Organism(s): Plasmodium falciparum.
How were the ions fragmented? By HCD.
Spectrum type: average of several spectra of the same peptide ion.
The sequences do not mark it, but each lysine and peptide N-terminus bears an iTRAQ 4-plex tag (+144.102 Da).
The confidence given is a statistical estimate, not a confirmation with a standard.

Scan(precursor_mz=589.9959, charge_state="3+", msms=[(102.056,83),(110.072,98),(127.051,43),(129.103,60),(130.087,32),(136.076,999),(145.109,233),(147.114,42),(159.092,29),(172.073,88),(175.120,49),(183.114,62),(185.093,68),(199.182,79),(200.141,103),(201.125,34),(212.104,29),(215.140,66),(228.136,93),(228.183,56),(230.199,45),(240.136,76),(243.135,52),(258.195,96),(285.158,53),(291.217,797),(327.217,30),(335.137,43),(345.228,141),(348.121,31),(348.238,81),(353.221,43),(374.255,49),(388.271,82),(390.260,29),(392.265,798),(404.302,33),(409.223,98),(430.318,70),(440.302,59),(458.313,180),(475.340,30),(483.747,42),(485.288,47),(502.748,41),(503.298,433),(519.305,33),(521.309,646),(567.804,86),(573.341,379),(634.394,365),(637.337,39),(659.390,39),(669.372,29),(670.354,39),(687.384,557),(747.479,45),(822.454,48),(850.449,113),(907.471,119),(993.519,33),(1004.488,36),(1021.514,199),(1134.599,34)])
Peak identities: 291.217: y1+, 392.265: y2+, 521.309: y3+, 634.394: y4+, 747.479: y5+, 258.195: b1+, 345.228: b2+, 458.313: b3+, 573.341: b4+, 687.384: b5+, 850.449: b6+, 907.471: b7+, 1021.514: b8+, 1134.599: b9+, 374.255: y2-H2O+, 503.298: y3-H2O+, 327.217: b2-H2O+, 440.302: b3-H2O+, 669.372: b5-H2O+, 670.354: b5-NH3+, 1004.488: b8-NH3+, 230.199: a1+, 430.318: a3+, 659.390: a5+, 822.454: a6+, 993.519: a8+, 172.073: internal-GN, 183.114: internal-SI-H2O, 200.141: internal-NL-CO, 201.125: internal-SI, 215.140: internal-IE-CO, 228.136: internal-NL, 243.135: internal-IE, 285.158: internal-GNL, 335.137: internal-NYG, 102.056: immonium E, 136.076: immonium Y, 145.109: intact tag
Proposed peptides:
  LSIDNYGNLIETK, 0.99
Modifications: only the fixed ones
Elemental formula: C73[13C]6H130N18[15N]2O25
Theoretical neutral mass: 1766.9658 Da
Share of listed intensity explained: 84%
Cleavages seen: 12 of 12